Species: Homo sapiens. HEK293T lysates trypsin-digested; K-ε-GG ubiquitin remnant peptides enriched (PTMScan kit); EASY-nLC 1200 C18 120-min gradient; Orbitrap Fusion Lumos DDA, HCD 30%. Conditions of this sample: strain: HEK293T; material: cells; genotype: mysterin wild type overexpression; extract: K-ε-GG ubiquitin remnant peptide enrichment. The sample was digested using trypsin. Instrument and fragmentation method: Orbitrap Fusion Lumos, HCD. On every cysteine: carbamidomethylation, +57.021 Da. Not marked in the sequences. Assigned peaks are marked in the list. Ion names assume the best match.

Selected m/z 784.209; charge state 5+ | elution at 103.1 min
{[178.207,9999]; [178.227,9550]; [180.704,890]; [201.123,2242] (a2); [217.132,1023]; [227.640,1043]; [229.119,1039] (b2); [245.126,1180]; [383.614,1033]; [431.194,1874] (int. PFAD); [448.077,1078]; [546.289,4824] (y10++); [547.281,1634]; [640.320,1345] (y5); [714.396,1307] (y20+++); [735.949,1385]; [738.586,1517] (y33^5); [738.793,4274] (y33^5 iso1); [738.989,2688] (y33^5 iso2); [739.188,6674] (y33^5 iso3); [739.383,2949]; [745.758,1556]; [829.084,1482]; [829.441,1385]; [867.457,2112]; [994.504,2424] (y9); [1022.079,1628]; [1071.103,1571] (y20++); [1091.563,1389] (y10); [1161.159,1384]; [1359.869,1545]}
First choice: EVPFADLSNMEIGMK[GG]VALEGLRPTIPPGISPHVCK, 0.60
Neutral mass: 3916.009 Da